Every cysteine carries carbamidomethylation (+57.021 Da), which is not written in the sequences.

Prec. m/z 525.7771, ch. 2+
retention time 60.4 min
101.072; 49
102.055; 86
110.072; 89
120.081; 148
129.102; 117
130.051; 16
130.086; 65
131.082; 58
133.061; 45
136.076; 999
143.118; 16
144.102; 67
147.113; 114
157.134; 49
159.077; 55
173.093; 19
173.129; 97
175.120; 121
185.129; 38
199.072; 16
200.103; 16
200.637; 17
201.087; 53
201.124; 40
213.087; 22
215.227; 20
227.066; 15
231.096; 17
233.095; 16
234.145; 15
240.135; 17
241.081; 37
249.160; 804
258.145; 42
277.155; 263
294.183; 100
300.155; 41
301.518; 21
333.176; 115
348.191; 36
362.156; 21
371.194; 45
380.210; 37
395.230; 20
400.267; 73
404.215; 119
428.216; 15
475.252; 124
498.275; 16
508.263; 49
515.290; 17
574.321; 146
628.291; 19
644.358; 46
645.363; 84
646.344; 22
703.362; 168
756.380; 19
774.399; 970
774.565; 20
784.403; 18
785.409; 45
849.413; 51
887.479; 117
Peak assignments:
y1 +K 147.113
y3 +GE 333.176
y4 +A 404.215
y5 +A 475.252
y6 +V 574.321
y7 +E 703.362
y8 +A 774.399
y9 +L 887.479
b2 +YL 277.155
b3 +A 348.191
y1-H2O 129.102
y1-NH3 130.086
y2-H2O 258.145
a2 249.160
internal LA-CO 157.134
internal AE-CO 173.093
internal LA 185.129
internal AAG 200.103
internal AE 201.087
internal AEV 300.155
internal AEVA 371.194
E immonium 102.055
Y immonium 136.076
Candidate: YLAEVAAGEK (confident)
Error: +0.3 ppm
Explained intensity: 73%
Cleavages seen: 8 of 9
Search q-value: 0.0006
Precursor neutral mass: 1049.540 Da
Order not fixed by the main ion series: G8-E9

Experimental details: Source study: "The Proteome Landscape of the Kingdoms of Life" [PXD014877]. Digestion of the proteins employed trypsin. Instrument and fragmentation method: Q Exactive, HCD.